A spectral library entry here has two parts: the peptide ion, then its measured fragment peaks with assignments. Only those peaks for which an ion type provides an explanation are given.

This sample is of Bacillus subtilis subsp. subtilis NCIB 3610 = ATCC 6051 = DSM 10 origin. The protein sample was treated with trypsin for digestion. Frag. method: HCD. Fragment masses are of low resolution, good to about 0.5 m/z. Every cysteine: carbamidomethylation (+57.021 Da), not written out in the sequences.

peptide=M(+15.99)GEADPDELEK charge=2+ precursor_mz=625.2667
205.1 380 b2
276.3 385 y2
334.2 218 b3
371.2 189 y3-H2O
389.2 347 y3
616.6 453 precursor-H2O++
730.2 999 y6
731.2 278 y6 isotope
916.3 225 y8
Est. probability: 99%

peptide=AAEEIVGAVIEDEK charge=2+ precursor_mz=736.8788
258.1 302 y2-H2O
272.2 598 b3
391.2 366 y3
401.1 675 b4
486.2 375 a5
514.1 297 b5
520.2 457 y4
633.2 393 y5
860.3 999 y8
959.4 997 y9
1072.5 407 y10
Est. probability: 99%